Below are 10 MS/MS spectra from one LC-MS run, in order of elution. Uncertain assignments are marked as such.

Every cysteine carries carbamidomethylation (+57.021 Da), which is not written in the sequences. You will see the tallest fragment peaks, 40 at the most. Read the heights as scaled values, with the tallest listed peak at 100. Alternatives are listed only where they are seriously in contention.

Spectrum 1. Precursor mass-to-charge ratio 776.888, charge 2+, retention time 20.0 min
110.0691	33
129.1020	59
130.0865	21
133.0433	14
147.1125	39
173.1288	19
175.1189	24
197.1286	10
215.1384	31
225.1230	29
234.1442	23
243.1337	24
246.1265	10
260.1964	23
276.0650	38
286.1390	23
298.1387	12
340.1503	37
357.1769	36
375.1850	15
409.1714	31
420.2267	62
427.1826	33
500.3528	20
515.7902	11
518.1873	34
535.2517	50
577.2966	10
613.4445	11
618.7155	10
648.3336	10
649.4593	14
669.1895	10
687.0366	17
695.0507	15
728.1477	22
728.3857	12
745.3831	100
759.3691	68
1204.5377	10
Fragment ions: y1+ +K at 147.1125; y2+ +S at 234.1442; y6+ at 577.2966; y7+ +A at 648.3336; y8+ +P at 745.3831; b3+ +LGD at 286.1390; b4+ +A at 357.1769; y1-H2O+ at 129.1020; y1-NH3+ at 130.0865; immonium H at 110.0691
Plausible peptides:
* LGDASVQHPASAANSK (fairly high)
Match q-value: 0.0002

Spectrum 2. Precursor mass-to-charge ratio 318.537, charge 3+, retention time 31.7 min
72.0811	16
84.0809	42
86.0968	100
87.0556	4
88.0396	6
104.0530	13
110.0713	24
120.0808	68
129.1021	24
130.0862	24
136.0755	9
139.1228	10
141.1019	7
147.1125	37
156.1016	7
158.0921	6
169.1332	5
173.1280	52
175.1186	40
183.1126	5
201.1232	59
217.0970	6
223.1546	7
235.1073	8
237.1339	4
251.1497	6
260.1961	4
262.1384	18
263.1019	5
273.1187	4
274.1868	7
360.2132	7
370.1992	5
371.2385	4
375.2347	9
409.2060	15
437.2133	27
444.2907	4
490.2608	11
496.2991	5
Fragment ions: y1+ +K at 147.1125; y2+ +L at 260.1961; y1-H2O+ at 129.1021; y1-NH3+ at 130.0862; immonium K-NH3 at 84.0809; immonium L/I at 86.0968; immonium M at 104.0530; immonium H at 110.0713
Plausible peptides:
* KIHMIALK (fairly high)
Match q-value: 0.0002

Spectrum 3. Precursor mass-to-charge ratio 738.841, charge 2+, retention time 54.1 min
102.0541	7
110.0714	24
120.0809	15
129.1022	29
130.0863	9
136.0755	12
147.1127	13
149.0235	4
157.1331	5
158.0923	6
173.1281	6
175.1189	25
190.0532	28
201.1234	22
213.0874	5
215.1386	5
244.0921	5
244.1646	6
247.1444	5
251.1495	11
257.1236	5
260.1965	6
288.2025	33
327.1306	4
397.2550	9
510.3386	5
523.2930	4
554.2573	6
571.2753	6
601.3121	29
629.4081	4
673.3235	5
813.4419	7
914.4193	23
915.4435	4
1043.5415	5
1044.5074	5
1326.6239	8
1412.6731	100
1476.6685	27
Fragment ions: y1+ +R at 175.1189; y1-NH3+ at 158.0923; y6-CH4SO+ at 673.3235; precursor+ at 1476.6685; immonium E at 102.0541
Plausible peptides:
* (-17.03)-QRTEELSAQM(+15.99)ER (low)

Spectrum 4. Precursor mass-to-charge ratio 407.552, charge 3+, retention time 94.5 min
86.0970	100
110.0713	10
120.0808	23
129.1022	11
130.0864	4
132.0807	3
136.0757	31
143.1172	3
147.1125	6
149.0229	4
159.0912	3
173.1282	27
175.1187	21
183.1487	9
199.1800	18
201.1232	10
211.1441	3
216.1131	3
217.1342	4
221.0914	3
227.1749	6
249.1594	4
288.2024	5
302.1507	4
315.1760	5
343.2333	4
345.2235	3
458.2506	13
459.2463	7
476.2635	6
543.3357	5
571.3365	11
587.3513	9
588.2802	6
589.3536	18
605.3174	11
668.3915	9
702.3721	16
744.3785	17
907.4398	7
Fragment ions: y1+ +R at 175.1187; y3+ +FH at 459.2463; y6+ +GVE at 744.3785; y7+ +Y at 907.4398; b2+ +LS at 201.1232; a2+ at 173.1282; internal YG at 221.0914; immonium L/I at 86.0970; immonium H at 110.0713; immonium F at 120.0808; immonium Y at 136.0757
Plausible peptides:
* LSLYGVEFHR (high)
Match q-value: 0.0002

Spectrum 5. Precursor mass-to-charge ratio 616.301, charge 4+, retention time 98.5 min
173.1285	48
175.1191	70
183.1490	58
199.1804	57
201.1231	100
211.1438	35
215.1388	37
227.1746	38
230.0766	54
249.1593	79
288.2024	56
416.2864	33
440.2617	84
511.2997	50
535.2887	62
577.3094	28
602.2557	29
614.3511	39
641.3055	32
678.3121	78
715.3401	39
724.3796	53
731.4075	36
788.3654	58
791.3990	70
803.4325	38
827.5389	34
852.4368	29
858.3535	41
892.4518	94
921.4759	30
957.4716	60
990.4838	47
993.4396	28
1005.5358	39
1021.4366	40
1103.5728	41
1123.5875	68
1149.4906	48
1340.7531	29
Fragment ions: y8+ at 990.4838; y9+ +L at 1103.5728; b8+ at 1021.4366; b9+ +Q at 1149.4906; a8+ at 993.4396
Plausible peptides:
* YKQDHDAYQPLLSDYHVLEK (low)

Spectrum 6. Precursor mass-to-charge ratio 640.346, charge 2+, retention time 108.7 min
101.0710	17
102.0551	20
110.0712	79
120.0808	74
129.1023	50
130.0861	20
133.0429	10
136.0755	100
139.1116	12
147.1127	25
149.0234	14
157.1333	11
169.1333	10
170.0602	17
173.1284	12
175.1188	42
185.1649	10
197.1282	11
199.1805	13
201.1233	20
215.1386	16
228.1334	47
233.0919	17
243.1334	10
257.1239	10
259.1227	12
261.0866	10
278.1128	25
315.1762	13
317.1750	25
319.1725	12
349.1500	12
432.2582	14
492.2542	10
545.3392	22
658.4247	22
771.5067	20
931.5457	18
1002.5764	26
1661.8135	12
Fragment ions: y1+ +R at 175.1188; y3+ +GS at 319.1725; y4+ +I at 432.2582; y5+ +I at 545.3392; y6+ +I at 658.4247; y7+ +L at 771.5067; y8+ +C at 931.5457; y9+ +A at 1002.5764; b2+ +YN at 278.1128; b3+ +A at 349.1500; b2-NH3+ at 261.0866; immonium C(cam) at 133.0429; immonium Y at 136.0755
Plausible peptides:
* YNACLIIIGSR (high)
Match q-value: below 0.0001

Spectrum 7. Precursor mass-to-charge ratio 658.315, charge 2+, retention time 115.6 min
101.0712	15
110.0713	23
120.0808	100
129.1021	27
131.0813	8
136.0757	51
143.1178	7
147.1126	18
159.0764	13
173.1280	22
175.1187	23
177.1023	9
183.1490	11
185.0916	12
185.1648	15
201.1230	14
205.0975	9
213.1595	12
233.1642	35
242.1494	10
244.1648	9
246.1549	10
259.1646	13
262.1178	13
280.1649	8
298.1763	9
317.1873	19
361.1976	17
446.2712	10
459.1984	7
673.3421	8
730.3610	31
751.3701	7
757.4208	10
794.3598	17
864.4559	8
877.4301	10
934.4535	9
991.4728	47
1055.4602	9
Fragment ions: y1+ +R at 175.1187; y8+ at 794.3598; y11+ +GGF at 1055.4602; y4-NH3+ at 459.1984; y7-CH4SO+ at 673.3421; y8-CH4SO+ at 730.3610; y9-CH4SO+ at 877.4301; y10-CH4SO+ at 934.4535; y11-CH4SO+ at 991.4728; a2+ at 233.1642; internal FGG at 262.1178; immonium F at 120.0808
Plausible peptides:
* LFGGFGGGFM(+15.99)GPR (fairly high)
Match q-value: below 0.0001

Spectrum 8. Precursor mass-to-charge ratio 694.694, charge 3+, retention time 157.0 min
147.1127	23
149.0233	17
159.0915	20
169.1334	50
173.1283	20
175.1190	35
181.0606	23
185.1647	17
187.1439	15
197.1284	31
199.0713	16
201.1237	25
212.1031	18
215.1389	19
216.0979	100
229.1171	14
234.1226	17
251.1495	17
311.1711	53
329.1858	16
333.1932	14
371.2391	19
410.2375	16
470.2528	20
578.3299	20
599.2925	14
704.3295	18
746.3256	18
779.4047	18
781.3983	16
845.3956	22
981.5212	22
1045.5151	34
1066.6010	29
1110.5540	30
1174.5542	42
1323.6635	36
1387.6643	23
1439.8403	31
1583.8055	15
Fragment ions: y1+ +K at 147.1127; y2+ +W at 333.1932; y3+ +H at 470.2528; y4+ +E at 599.2925; y5+ +M(+15.99) at 746.3256; y6+ +V at 845.3956; y8+ +SI at 1045.5151; y9+ +E at 1174.5542; y11+ +NV at 1387.6643; y13+ +PV at 1583.8055; b2+ +SQ at 216.0979; b3+ +I at 329.1858; y6-CH4SO+ at 781.3983; y8-CH4SO+ at 981.5212; y9-CH4SO+ at 1110.5540; y11-CH4SO+ at 1323.6635; b2-NH3+ at 199.0713; b3-H2O+ at 311.1711; b6-H2O+ at 578.3299; internal PV-CO at 169.1334; internal SI-CO at 173.1283; internal PV at 197.1284; internal SI at 201.1237; internal VE at 229.1171; internal PVNV at 410.2375; immonium W at 159.0915
Plausible peptides:
* SQIGLPVNVESIVM(+15.99)EHWK (high)
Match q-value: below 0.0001

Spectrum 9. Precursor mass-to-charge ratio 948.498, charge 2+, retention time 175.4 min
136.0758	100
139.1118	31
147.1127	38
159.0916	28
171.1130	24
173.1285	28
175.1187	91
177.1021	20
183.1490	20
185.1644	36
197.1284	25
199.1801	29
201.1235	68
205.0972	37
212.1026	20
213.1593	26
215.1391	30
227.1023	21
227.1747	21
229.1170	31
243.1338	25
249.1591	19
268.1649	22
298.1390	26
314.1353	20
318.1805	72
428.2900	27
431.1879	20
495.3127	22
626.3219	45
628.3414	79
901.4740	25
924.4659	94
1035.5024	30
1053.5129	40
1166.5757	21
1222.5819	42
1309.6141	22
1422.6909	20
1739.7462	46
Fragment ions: y1+ +K at 147.1127; y8+ at 924.4659; y9+ +E at 1053.5129; b2+ +GF at 205.0972; b3+ +L at 318.1805; y9-H2O+ at 1035.5024; a2+ at 177.1021; internal PES at 314.1353; immonium Y at 136.0758
Plausible peptides:
* GFLVAELIEPESSYITK (fairly high)
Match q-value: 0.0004

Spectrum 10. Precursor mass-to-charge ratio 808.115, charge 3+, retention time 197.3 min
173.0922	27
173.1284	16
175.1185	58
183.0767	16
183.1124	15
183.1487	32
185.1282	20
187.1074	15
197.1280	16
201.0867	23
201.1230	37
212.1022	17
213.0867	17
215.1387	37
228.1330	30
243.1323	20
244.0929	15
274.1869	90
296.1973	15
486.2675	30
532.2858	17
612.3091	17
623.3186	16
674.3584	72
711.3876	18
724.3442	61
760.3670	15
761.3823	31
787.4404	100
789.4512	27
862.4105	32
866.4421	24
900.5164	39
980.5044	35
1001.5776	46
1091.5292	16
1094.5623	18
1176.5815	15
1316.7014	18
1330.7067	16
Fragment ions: y1+ +R at 175.1185; y6+ at 674.3584; y7+ +L at 787.4404; y8+ +I at 900.5164; y9+ +T at 1001.5776; b9+ at 980.5044; a2+ at 183.1487
Plausible peptides:
* IPAIENLDNLTNLTILSIQGNR (fairly high)
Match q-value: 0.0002

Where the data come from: Organism: Schistosoma mansoni. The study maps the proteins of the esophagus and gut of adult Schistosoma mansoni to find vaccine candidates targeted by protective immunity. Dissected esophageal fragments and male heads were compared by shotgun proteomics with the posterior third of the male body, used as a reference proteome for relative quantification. Adult worms perfused from mice at 45 days, fixed in RNAlater, microdissected; sonicated, RapiGest denaturation, reduction/alkylation, trypsin digestion; nano-LC-MS/MS DDA on Q Exactive HF, Orbitrap Fusion (CID/HCD) or Q Exactive (geLC). Experimental condition: material: male posterior third (back end); time: adult, 45 days after mouse infection; sex: male. Digestion of the proteins employed trypsin.